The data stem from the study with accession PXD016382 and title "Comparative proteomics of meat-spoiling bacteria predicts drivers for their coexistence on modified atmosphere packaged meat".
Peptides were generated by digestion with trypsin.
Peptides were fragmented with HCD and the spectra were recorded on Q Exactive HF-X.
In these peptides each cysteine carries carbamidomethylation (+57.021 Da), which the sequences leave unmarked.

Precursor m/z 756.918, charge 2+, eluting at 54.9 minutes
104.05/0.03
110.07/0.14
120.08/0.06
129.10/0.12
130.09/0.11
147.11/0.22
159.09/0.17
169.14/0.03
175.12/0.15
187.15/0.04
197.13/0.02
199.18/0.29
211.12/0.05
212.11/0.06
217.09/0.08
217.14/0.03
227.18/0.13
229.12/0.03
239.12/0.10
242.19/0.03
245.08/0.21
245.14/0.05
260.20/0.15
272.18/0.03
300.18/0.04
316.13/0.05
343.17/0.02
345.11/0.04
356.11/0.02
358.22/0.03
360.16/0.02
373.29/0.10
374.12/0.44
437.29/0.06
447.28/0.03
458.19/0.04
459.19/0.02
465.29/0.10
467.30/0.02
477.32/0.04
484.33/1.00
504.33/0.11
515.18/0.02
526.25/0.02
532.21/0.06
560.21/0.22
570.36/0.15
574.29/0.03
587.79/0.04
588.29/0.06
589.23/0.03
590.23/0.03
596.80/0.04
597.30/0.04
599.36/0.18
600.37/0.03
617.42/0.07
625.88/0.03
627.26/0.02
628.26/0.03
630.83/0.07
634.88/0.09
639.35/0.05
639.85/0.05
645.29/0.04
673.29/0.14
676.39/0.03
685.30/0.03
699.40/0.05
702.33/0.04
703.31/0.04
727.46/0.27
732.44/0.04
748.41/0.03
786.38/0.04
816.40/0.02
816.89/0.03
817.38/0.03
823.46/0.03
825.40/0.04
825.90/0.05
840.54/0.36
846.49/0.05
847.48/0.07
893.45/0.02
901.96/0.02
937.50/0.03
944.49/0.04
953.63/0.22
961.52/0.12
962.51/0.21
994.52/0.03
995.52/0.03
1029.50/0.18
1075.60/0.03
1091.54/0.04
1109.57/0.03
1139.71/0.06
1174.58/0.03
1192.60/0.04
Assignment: DEEWLLKDPIVR (confidence 99%)
Calculated monoisotopic mass: 1511.7984 Da | Share of listed intensity explained: 57% | Bond coverage: 9 of 11 | From protein: Pyruvate dehydrogenase E1 component subunit alpha (pdhA, A0A1D2LH44) | Protein positions: 290-301 | Protein's organism: Brochothrix thermosphacta | Measured neutral mass: 1511.821 Da | Order not shown by the fragments: P9-V11
Assignments:
484.33 y4
374.12 b3
840.54 y7
199.18 internal LL-CO
727.46 y6
560.21 b4
953.63 y8
245.08 b2
599.36 y5
1029.50 b8
159.09 imm W
175.12 y1
570.36 y9²⁺
673.29 b5
227.18 internal LL
634.88 y10²⁺
217.09 a2
1139.71 y9
532.21 a4
316.13 internal EW
699.40 y11²⁺
645.29 a5
786.38 b6
300.18 internal WL
477.32 y8²⁺
272.18 internal WL-CO
242.19 internal LK
748.41 precursor-NH3²⁺
625.88 y10-H2O²⁺
356.11 b3-H2O
467.30 y4-NH3